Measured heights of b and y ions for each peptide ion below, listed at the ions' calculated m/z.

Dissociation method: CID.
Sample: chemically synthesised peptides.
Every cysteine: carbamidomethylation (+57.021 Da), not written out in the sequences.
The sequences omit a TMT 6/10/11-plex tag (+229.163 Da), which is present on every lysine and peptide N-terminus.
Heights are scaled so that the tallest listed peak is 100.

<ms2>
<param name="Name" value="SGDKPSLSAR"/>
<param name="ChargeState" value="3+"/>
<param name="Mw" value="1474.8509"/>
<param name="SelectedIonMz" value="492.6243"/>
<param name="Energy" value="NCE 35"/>
<msms>
<Peak mz="167.098" intensity="1" ann="y3²⁺"/>
<Peak mz="175.119" intensity="20" ann="y1"/>
<Peak mz="246.156" intensity="3" ann="y2"/>
<Peak mz="315.682" intensity="2" ann="y6²⁺"/>
<Peak mz="317.202" intensity="13" ann="b1"/>
<Peak mz="333.188" intensity="4" ann="y3"/>
<Peak mz="374.224" intensity="13" ann="b2"/>
<Peak mz="423.758" intensity="77" ann="b4²⁺"/>
<Peak mz="446.272" intensity="6" ann="y4"/>
<Peak mz="472.284" intensity="15" ann="b5²⁺"/>
<Peak mz="494.311" intensity="32" ann="y7²⁺"/>
<Peak mz="515.800" intensity="28" ann="b6²⁺"/>
<Peak mz="533.304" intensity="8" ann="y5"/>
<Peak mz="551.825" intensity="2" ann="y8²⁺"/>
<Peak mz="572.342" intensity="36" ann="b7²⁺"/>
<Peak mz="580.335" intensity="21" ann="y9²⁺"/>
<Peak mz="615.858" intensity="58" ann="b8²⁺"/>
<Peak mz="630.357" intensity="32" ann="y6"/>
<Peak mz="651.377" intensity="100" ann="b9²⁺"/>
</msms>
</ms2>

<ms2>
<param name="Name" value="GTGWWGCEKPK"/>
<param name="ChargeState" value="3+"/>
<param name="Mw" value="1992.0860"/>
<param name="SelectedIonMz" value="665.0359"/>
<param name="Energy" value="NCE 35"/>
<msms>
<Peak mz="188.642" intensity="1" ann="y1²⁺"/>
<Peak mz="287.192" intensity="3" ann="b1"/>
<Peak mz="376.276" intensity="23" ann="y1"/>
<Peak mz="388.239" intensity="4" ann="b2"/>
<Peak mz="415.797" intensity="30" ann="y3²⁺"/>
<Peak mz="445.261" intensity="7" ann="b3"/>
<Peak mz="473.328" intensity="85" ann="y2"/>
<Peak mz="480.318" intensity="8" ann="y4²⁺"/>
<Peak mz="560.333" intensity="13" ann="y5²⁺"/>
<Peak mz="588.844" intensity="43" ann="y6²⁺"/>
<Peak mz="631.340" intensity="22" ann="b4"/>
<Peak mz="681.884" intensity="27" ann="y7²⁺"/>
<Peak mz="760.890" intensity="100" ann="b9²⁺"/>
<Peak mz="774.924" intensity="7" ann="y8²⁺"/>
<Peak mz="803.434" intensity="21" ann="y9²⁺"/>
<Peak mz="809.416" intensity="2" ann="b10²⁺"/>
<Peak mz="817.419" intensity="16" ann="b5"/>
<Peak mz="830.586" intensity="8" ann="y3"/>
<Peak mz="853.958" intensity="18" ann="y10²⁺"/>
<Peak mz="874.441" intensity="10" ann="b6"/>
<Peak mz="959.629" intensity="3" ann="y4"/>
<Peak mz="1034.472" intensity="5" ann="b7"/>
<Peak mz="1119.660" intensity="3" ann="y5"/>
<Peak mz="1163.514" intensity="20" ann="b8"/>
<Peak mz="1176.681" intensity="7" ann="y6"/>
<Peak mz="1362.760" intensity="4" ann="y7"/>
<Peak mz="1520.772" intensity="2" ann="b9"/>
</msms>
</ms2>

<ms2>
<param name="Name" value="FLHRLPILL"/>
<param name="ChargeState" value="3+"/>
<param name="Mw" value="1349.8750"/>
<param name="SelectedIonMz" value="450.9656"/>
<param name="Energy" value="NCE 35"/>
<msms>
<Peak mz="132.102" intensity="2" ann="y1"/>
<Peak mz="245.186" intensity="4" ann="y2"/>
<Peak mz="392.245" intensity="3" ann="b4²⁺"/>
<Peak mz="553.855" intensity="60" ann="b7²⁺"/>
<Peak mz="610.397" intensity="100" ann="b8²⁺"/>
</msms>
</ms2>

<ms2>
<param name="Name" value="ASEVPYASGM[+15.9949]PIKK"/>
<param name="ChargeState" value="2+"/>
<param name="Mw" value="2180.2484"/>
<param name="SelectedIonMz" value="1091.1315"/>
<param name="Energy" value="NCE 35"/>
<msms>
<Peak mz="517.282" intensity="64" ann="b3"/>
<Peak mz="616.350" intensity="100" ann="b4"/>
<Peak mz="733.534" intensity="9" ann="y2"/>
<Peak mz="783.460" intensity="27" ann="y10²⁺"/>
<Peak mz="832.994" intensity="9" ann="y11²⁺"/>
<Peak mz="876.466" intensity="9" ann="b6"/>
<Peak mz="903.497" intensity="9" ann="b13²⁺"/>
<Peak mz="941.031" intensity="9" ann="y13²⁺"/>
<Peak mz="943.670" intensity="45" ann="y4"/>
<Peak mz="947.504" intensity="27" ann="b7"/>
<Peak mz="1034.536" intensity="18" ann="b8"/>
<Peak mz="1147.727" intensity="9" ann="y6"/>
<Peak mz="1234.759" intensity="18" ann="y7"/>
<Peak mz="1238.592" intensity="27" ann="b10"/>
<Peak mz="1305.797" intensity="9" ann="y8"/>
<Peak mz="1565.913" intensity="91" ann="y10"/>
<Peak mz="1664.981" intensity="9" ann="y11"/>
</msms>
</ms2>

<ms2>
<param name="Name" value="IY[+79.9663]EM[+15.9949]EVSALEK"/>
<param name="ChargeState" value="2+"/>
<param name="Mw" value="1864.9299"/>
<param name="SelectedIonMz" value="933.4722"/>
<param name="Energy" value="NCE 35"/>
<msms>
<Peak mz="343.254" intensity="19" ann="b1"/>
<Peak mz="376.276" intensity="56" ann="y1"/>
<Peak mz="505.318" intensity="30" ann="y2"/>
<Peak mz="576.313" intensity="5" ann="y8²⁺"/>
<Peak mz="586.284" intensity="13" ann="b2"/>
<Peak mz="618.402" intensity="25" ann="y3"/>
<Peak mz="689.440" intensity="26" ann="y4"/>
<Peak mz="715.327" intensity="25" ann="b3"/>
<Peak mz="762.349" intensity="2" ann="y10²⁺"/>
<Peak mz="776.472" intensity="65" ann="y5"/>
<Peak mz="862.362" intensity="100" ann="b4"/>
<Peak mz="875.540" intensity="57" ann="y6"/>
<Peak mz="991.405" intensity="15" ann="b5"/>
<Peak mz="1004.583" intensity="15" ann="y7"/>
<Peak mz="1090.473" intensity="27" ann="b6"/>
<Peak mz="1151.618" intensity="9" ann="y8"/>
<Peak mz="1177.505" intensity="3" ann="b7"/>
<Peak mz="1248.542" intensity="4" ann="b8"/>
<Peak mz="1280.661" intensity="5" ann="y9"/>
<Peak mz="1361.626" intensity="12" ann="b9"/>
<Peak mz="1490.669" intensity="13" ann="b10"/>
<Peak mz="1523.690" intensity="7" ann="y10"/>
</msms>
</ms2>

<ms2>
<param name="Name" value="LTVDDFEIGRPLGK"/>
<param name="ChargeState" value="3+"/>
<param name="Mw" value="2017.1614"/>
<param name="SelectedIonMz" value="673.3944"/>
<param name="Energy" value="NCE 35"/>
<msms>
<Peak mz="322.221" intensity="2" ann="y4²⁺"/>
<Peak mz="343.254" intensity="5" ann="b1"/>
<Peak mz="376.276" intensity="1" ann="y1"/>
<Peak mz="400.271" intensity="2" ann="y5²⁺"/>
<Peak mz="428.782" intensity="2" ann="y6²⁺"/>
<Peak mz="433.297" intensity="7" ann="y2"/>
<Peak mz="444.302" intensity="3" ann="b2"/>
<Peak mz="485.324" intensity="29" ann="y7²⁺"/>
<Peak mz="543.370" intensity="4" ann="b3"/>
<Peak mz="546.381" intensity="2" ann="y3"/>
<Peak mz="549.845" intensity="1" ann="y8²⁺"/>
<Peak mz="623.379" intensity="100" ann="y9²⁺"/>
<Peak mz="643.434" intensity="39" ann="y4"/>
<Peak mz="658.397" intensity="25" ann="b4"/>
<Peak mz="680.893" intensity="13" ann="y10²⁺"/>
<Peak mz="688.375" intensity="14" ann="b10²⁺"/>
<Peak mz="738.406" intensity="5" ann="y11²⁺"/>
<Peak mz="773.424" intensity="44" ann="b5"/>
<Peak mz="787.941" intensity="7" ann="y12²⁺"/>
<Peak mz="838.464" intensity="28" ann="y13²⁺"/>
<Peak mz="856.557" intensity="2" ann="y6"/>
<Peak mz="920.493" intensity="4" ann="b6"/>
<Peak mz="969.641" intensity="1" ann="y7"/>
<Peak mz="1049.535" intensity="15" ann="b7"/>
<Peak mz="1162.619" intensity="2" ann="b8"/>
<Peak mz="1219.641" intensity="1" ann="b9"/>
</msms>
</ms2>

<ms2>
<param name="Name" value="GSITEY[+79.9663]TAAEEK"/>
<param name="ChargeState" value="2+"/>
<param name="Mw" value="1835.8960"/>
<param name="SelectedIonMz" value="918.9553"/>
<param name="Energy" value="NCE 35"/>
<msms>
<Peak mz="287.192" intensity="12" ann="b1"/>
<Peak mz="374.224" intensity="42" ann="b2"/>
<Peak mz="376.276" intensity="71" ann="y1"/>
<Peak mz="487.308" intensity="80" ann="b3"/>
<Peak mz="505.318" intensity="87" ann="y2"/>
<Peak mz="560.760" intensity="4" ann="y7²⁺"/>
<Peak mz="588.355" intensity="37" ann="b4"/>
<Peak mz="634.361" intensity="56" ann="y3"/>
<Peak mz="675.805" intensity="1" ann="y9²⁺"/>
<Peak mz="705.398" intensity="57" ann="y4"/>
<Peak mz="717.398" intensity="69" ann="b5"/>
<Peak mz="776.435" intensity="38" ann="y5"/>
<Peak mz="877.483" intensity="51" ann="y6"/>
<Peak mz="960.428" intensity="23" ann="b6"/>
<Peak mz="1061.475" intensity="17" ann="b7"/>
<Peak mz="1120.512" intensity="58" ann="y7"/>
<Peak mz="1132.512" intensity="36" ann="b8"/>
<Peak mz="1203.550" intensity="48" ann="b9"/>
<Peak mz="1249.555" intensity="14" ann="y8"/>
<Peak mz="1332.592" intensity="74" ann="b10"/>
<Peak mz="1350.603" intensity="100" ann="y9"/>
<Peak mz="1461.635" intensity="54" ann="b11"/>
<Peak mz="1463.687" intensity="19" ann="y10"/>
<Peak mz="1550.719" intensity="12" ann="y11"/>
</msms>
</ms2>

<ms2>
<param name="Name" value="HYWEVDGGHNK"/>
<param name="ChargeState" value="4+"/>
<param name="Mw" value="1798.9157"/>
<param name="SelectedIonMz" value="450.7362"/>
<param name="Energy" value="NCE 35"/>
<msms>
<Peak mz="184.118" intensity="1" ann="b1²⁺"/>
<Peak mz="265.650" intensity="4" ann="b2²⁺"/>
<Peak mz="314.192" intensity="15" ann="y3²⁺"/>
<Peak mz="319.177" intensity="3" ann="y7³⁺"/>
<Peak mz="342.703" intensity="3" ann="y4²⁺"/>
<Peak mz="358.690" intensity="68" ann="b3²⁺"/>
<Peak mz="362.191" intensity="2" ann="y8³⁺"/>
<Peak mz="367.229" intensity="48" ann="b1"/>
<Peak mz="371.214" intensity="100" ann="y5²⁺"/>
<Peak mz="376.276" intensity="13" ann="y1"/>
<Peak mz="423.211" intensity="73" ann="b4²⁺"/>
<Peak mz="424.217" intensity="26" ann="y9³⁺"/>
<Peak mz="428.727" intensity="78" ann="y6²⁺"/>
<Peak mz="437.542" intensity="21" ann="b9³⁺"/>
<Peak mz="472.745" intensity="23" ann="b5²⁺"/>
<Peak mz="475.556" intensity="8" ann="b10³⁺"/>
<Peak mz="478.262" intensity="49" ann="y7²⁺"/>
<Peak mz="478.572" intensity="79" ann="y10³⁺"/>
<Peak mz="490.319" intensity="32" ann="y2"/>
<Peak mz="530.292" intensity="89" ann="b2"/>
<Peak mz="542.783" intensity="81" ann="y8²⁺"/>
<Peak mz="558.769" intensity="4" ann="b7²⁺"/>
<Peak mz="587.280" intensity="10" ann="b8²⁺"/>
<Peak mz="627.378" intensity="4" ann="y3"/>
<Peak mz="635.823" intensity="36" ann="y9²⁺"/>
<Peak mz="655.809" intensity="2" ann="b9²⁺"/>
<Peak mz="716.372" intensity="9" ann="b3"/>
<Peak mz="717.354" intensity="6" ann="y10²⁺"/>
<Peak mz="741.421" intensity="1" ann="y5"/>
<Peak mz="845.414" intensity="5" ann="b4"/>
</msms>
</ms2>

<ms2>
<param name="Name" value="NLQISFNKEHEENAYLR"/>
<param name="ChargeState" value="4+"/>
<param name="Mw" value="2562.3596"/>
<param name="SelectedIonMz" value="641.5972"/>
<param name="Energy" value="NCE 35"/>
<msms>
<Peak mz="261.655" intensity="1" ann="y4²⁺"/>
<Peak mz="288.203" intensity="4" ann="y2"/>
<Peak mz="318.677" intensity="1" ann="y5²⁺"/>
<Peak mz="344.213" intensity="18" ann="b1"/>
<Peak mz="383.198" intensity="1" ann="y6²⁺"/>
<Peak mz="447.719" intensity="5" ann="y7²⁺"/>
<Peak mz="451.266" intensity="10" ann="y3"/>
<Peak mz="457.297" intensity="24" ann="b2"/>
<Peak mz="506.602" intensity="5" ann="y10³⁺"/>
<Peak mz="516.249" intensity="32" ann="y8²⁺"/>
<Peak mz="522.303" intensity="20" ann="y4"/>
<Peak mz="544.616" intensity="10" ann="y11³⁺"/>
<Peak mz="557.319" intensity="66" ann="b10³⁺"/>
<Peak mz="580.770" intensity="5" ann="y9²⁺"/>
<Peak mz="585.356" intensity="86" ann="b3"/>
<Peak mz="593.639" intensity="12" ann="y12³⁺"/>
<Peak mz="600.333" intensity="86" ann="b11³⁺"/>
<Peak mz="622.650" intensity="53" ann="y13³⁺"/>
<Peak mz="636.346" intensity="15" ann="y5"/>
<Peak mz="643.347" intensity="2" ann="b12³⁺"/>
<Peak mz="660.344" intensity="7" ann="y14³⁺"/>
<Peak mz="681.362" intensity="33" ann="b13³⁺"/>
<Peak mz="698.440" intensity="31" ann="b4"/>
<Peak mz="702.424" intensity="36" ann="b8²⁺"/>
<Peak mz="703.031" intensity="11" ann="y15³⁺"/>
<Peak mz="705.041" intensity="47" ann="b14³⁺"/>
<Peak mz="740.725" intensity="13" ann="y16³⁺"/>
<Peak mz="759.399" intensity="46" ann="y10²⁺"/>
<Peak mz="765.389" intensity="54" ann="y6"/>
<Peak mz="766.945" intensity="100" ann="b9²⁺"/>
<Peak mz="785.472" intensity="20" ann="b5"/>
<Peak mz="797.090" intensity="32" ann="b16³⁺"/>
<Peak mz="816.421" intensity="51" ann="y11²⁺"/>
<Peak mz="835.475" intensity="25" ann="b10²⁺"/>
<Peak mz="889.955" intensity="58" ann="y12²⁺"/>
<Peak mz="894.432" intensity="59" ann="y7"/>
<Peak mz="899.996" intensity="4" ann="b11²⁺"/>
<Peak mz="932.540" intensity="5" ann="b6"/>
<Peak mz="933.471" intensity="77" ann="y13²⁺"/>
<Peak mz="964.518" intensity="1" ann="b12²⁺"/>
<Peak mz="990.013" intensity="15" ann="y14²⁺"/>
<Peak mz="1031.490" intensity="17" ann="y8"/>
<Peak mz="1046.583" intensity="5" ann="b7"/>
<Peak mz="1054.042" intensity="4" ann="y15²⁺"/>
<Peak mz="1110.584" intensity="1" ann="y16²⁺"/>
<Peak mz="1160.533" intensity="6" ann="y9"/>
</msms>
</ms2>

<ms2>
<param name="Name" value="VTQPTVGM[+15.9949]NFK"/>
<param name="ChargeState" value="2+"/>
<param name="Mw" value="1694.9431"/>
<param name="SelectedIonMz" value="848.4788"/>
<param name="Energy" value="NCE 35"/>
<msms>
<Peak mz="329.239" intensity="30" ann="b1"/>
<Peak mz="376.276" intensity="13" ann="y1"/>
<Peak mz="430.286" intensity="22" ann="b2"/>
<Peak mz="523.344" intensity="9" ann="y2"/>
<Peak mz="558.345" intensity="100" ann="b3"/>
<Peak mz="569.810" intensity="13" ann="y8²⁺"/>
<Peak mz="637.387" intensity="13" ann="y3"/>
<Peak mz="756.445" intensity="17" ann="b5"/>
<Peak mz="841.444" intensity="22" ann="y5"/>
<Peak mz="855.514" intensity="17" ann="b6"/>
<Peak mz="912.535" intensity="9" ann="b7"/>
<Peak mz="940.512" intensity="9" ann="y6"/>
<Peak mz="1138.613" intensity="87" ann="y8"/>
<Peak mz="1266.671" intensity="9" ann="y9"/>
<Peak mz="1320.682" intensity="9" ann="b10"/>
<Peak mz="1367.719" intensity="22" ann="y10"/>
</msms>
</ms2>

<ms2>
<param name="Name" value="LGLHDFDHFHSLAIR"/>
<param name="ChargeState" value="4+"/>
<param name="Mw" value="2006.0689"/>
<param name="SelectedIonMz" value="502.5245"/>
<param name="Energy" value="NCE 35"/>
<msms>
<Peak mz="175.119" intensity="6" ann="y1"/>
<Peak mz="288.203" intensity="2" ann="y2"/>
<Peak mz="325.713" intensity="31" ann="b4²⁺"/>
<Peak mz="327.519" intensity="1" ann="y8³⁺"/>
<Peak mz="343.254" intensity="2" ann="b1"/>
<Peak mz="348.711" intensity="37" ann="y6²⁺"/>
<Peak mz="359.240" intensity="16" ann="y3"/>
<Peak mz="365.861" intensity="1" ann="y9³⁺"/>
<Peak mz="383.226" intensity="66" ann="b5²⁺"/>
<Peak mz="388.871" intensity="7" ann="b8³⁺"/>
<Peak mz="400.276" intensity="17" ann="b2"/>
<Peak mz="414.884" intensity="2" ann="y10³⁺"/>
<Peak mz="422.245" intensity="21" ann="y7²⁺"/>
<Peak mz="437.894" intensity="5" ann="b9³⁺"/>
<Peak mz="453.226" intensity="5" ann="y11³⁺"/>
<Peak mz="456.761" intensity="6" ann="b6²⁺"/>
<Peak mz="472.324" intensity="24" ann="y4"/>
<Peak mz="483.581" intensity="50" ann="b10³⁺"/>
<Peak mz="490.775" intensity="46" ann="y8²⁺"/>
<Peak mz="512.591" intensity="13" ann="b11³⁺"/>
<Peak mz="513.360" intensity="67" ann="b3"/>
<Peak mz="514.274" intensity="100" ann="b7²⁺"/>
<Peak mz="536.607" intensity="2" ann="y13³⁺"/>
<Peak mz="548.288" intensity="8" ann="y9²⁺"/>
<Peak mz="550.286" intensity="6" ann="b12³⁺"/>
<Peak mz="555.615" intensity="1" ann="y14³⁺"/>
<Peak mz="559.356" intensity="73" ann="y5"/>
<Peak mz="573.965" intensity="22" ann="b13³⁺"/>
<Peak mz="582.804" intensity="64" ann="b8²⁺"/>
<Peak mz="611.660" intensity="4" ann="b14³⁺"/>
<Peak mz="621.823" intensity="36" ann="y10²⁺"/>
<Peak mz="650.419" intensity="5" ann="b4"/>
<Peak mz="656.338" intensity="39" ann="b9²⁺"/>
<Peak mz="679.336" intensity="89" ann="y11²⁺"/>
<Peak mz="696.415" intensity="25" ann="y6"/>
<Peak mz="724.867" intensity="2" ann="b10²⁺"/>
<Peak mz="747.865" intensity="1" ann="y12²⁺"/>
<Peak mz="765.446" intensity="4" ann="b5"/>
<Peak mz="768.383" intensity="2" ann="b11²⁺"/>
<Peak mz="843.484" intensity="5" ann="y7"/>
<Peak mz="860.444" intensity="2" ann="b13²⁺"/>
<Peak mz="912.514" intensity="1" ann="b6"/>
<Peak mz="1027.541" intensity="5" ann="b7"/>
</msms>
</ms2>

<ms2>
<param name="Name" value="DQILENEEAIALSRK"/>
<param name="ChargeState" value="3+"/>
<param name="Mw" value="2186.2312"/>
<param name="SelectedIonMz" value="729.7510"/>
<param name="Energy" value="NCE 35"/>
<msms>
<Peak mz="310.208" intensity="3" ann="y3²⁺"/>
<Peak mz="345.197" intensity="52" ann="b1"/>
<Peak mz="366.750" intensity="4" ann="y4²⁺"/>
<Peak mz="376.276" intensity="38" ann="y1"/>
<Peak mz="402.269" intensity="6" ann="y5²⁺"/>
<Peak mz="458.811" intensity="6" ann="y6²⁺"/>
<Peak mz="473.256" intensity="46" ann="b2"/>
<Peak mz="494.329" intensity="49" ann="y7²⁺"/>
<Peak mz="532.377" intensity="4" ann="y2"/>
<Peak mz="558.851" intensity="55" ann="y8²⁺"/>
<Peak mz="586.340" intensity="68" ann="b3"/>
<Peak mz="619.409" intensity="15" ann="y3"/>
<Peak mz="623.372" intensity="10" ann="y9²⁺"/>
<Peak mz="680.393" intensity="76" ann="y10²⁺"/>
<Peak mz="699.424" intensity="70" ann="b4"/>
<Peak mz="732.493" intensity="11" ann="y4"/>
<Peak mz="744.915" intensity="34" ann="y11²⁺"/>
<Peak mz="801.457" intensity="100" ann="y12²⁺"/>
<Peak mz="803.530" intensity="46" ann="y5"/>
<Peak mz="828.466" intensity="76" ann="b5"/>
<Peak mz="857.999" intensity="30" ann="y13²⁺"/>
<Peak mz="906.489" intensity="38" ann="b14²⁺"/>
<Peak mz="916.614" intensity="44" ann="y6"/>
<Peak mz="922.028" intensity="97" ann="y14²⁺"/>
<Peak mz="942.509" intensity="24" ann="b6"/>
<Peak mz="987.651" intensity="20" ann="y7"/>
<Peak mz="1071.552" intensity="25" ann="b7"/>
<Peak mz="1116.694" intensity="8" ann="y8"/>
<Peak mz="1200.595" intensity="27" ann="b8"/>
<Peak mz="1245.736" intensity="4" ann="y9"/>
<Peak mz="1271.632" intensity="25" ann="b9"/>
<Peak mz="1359.779" intensity="7" ann="y10"/>
<Peak mz="1384.716" intensity="7" ann="b10"/>
<Peak mz="1455.753" intensity="6" ann="b11"/>
<Peak mz="1488.822" intensity="4" ann="y11"/>
<Peak mz="1568.837" intensity="1" ann="b12"/>
<Peak mz="1601.906" intensity="4" ann="y12"/>
</msms>
</ms2>

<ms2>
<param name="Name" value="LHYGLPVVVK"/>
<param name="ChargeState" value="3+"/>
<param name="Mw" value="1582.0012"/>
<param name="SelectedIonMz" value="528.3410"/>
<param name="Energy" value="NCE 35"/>
<msms>
<Peak mz="343.254" intensity="3" ann="b1"/>
<Peak mz="350.703" intensity="8" ann="b4²⁺"/>
<Peak mz="376.276" intensity="27" ann="y1"/>
<Peak mz="385.771" intensity="100" ann="y5²⁺"/>
<Peak mz="407.245" intensity="39" ann="b5²⁺"/>
<Peak mz="442.313" intensity="5" ann="y6²⁺"/>
<Peak mz="455.771" intensity="10" ann="b6²⁺"/>
<Peak mz="475.344" intensity="38" ann="y2"/>
<Peak mz="480.313" intensity="4" ann="b2"/>
<Peak mz="505.305" intensity="56" ann="b7²⁺"/>
<Peak mz="552.355" intensity="3" ann="y8²⁺"/>
<Peak mz="554.839" intensity="59" ann="b8²⁺"/>
<Peak mz="574.413" intensity="34" ann="y3"/>
<Peak mz="604.374" intensity="26" ann="b9²⁺"/>
<Peak mz="673.481" intensity="6" ann="y4"/>
<Peak mz="700.398" intensity="3" ann="b4"/>
<Peak mz="770.534" intensity="17" ann="y5"/>
<Peak mz="813.482" intensity="52" ann="b5"/>
</msms>
</ms2>